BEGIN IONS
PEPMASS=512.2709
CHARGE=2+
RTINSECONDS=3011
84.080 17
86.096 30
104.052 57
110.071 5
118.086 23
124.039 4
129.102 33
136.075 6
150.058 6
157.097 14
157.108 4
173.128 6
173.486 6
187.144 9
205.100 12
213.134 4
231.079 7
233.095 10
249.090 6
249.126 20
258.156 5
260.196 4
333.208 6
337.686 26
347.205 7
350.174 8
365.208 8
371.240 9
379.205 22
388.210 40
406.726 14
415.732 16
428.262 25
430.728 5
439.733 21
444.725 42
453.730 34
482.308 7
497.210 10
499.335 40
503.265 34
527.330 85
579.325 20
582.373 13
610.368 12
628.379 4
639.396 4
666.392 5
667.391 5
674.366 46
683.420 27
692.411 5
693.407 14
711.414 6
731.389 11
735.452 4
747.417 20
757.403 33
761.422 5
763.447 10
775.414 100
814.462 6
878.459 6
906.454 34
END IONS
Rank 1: RTIGVM[+15.9949]TMV
Confidence: 0.99
Molecular formula: C42H78N12O13S2
Monoisotopic mass: 1022.5253 Da
Cleavages seen: 7 of 8
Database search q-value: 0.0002
Species: Homo sapiens
Precursor neutral mass: 1022.527 Da
Order not shown by the fragments: R1-T2
Peak labels:
- b7, 775.414
- b5, 527.330
- imm(M), 104.052
- b6, 674.366
- b8-H2O²⁺, 444.725
- b7²⁺, 388.210
- a5, 499.335
- b8, 906.454
- prec-H2O²⁺, 503.265
- b8²⁺, 453.730
- int(GV-CO), 129.102
- b7-H2O, 757.403
- imm(L/I), 86.096
- b6²⁺, 337.686
- b4, 428.262
- y1, 118.086
- b7-H2O²⁺, 379.205
- a7, 747.417
- y2, 249.126
- int(GV), 157.097
- int(TM-CO), 205.100
- b6-CH4SO, 610.368
- int(TM), 233.095
- y4, 497.210
- b3, 371.240
- y3, 350.174
- int(M[+15.9949]T-H2O), 231.079
- b7-CH4SO, 711.414
- a8, 878.459
- int(M[+15.9949]T), 249.090
- b2, 258.156

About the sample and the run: The sample originates from Homo sapiens. Conditions of this sample: run type: fraction series; strain: SK-N-MC expressing HLA-A*02:01; material: cells; health: Ewing sarcoma; treatment: interferon gamma; dose: 100 IU/mL; time: 24 h; extract: HLA class I peptides (bb7.2 immunoprecipitation); fraction: 3. The peptides were analyzed without enzymatic digestion. Acquisition details: instrument Orbitrap Fusion, fragmentation HCD.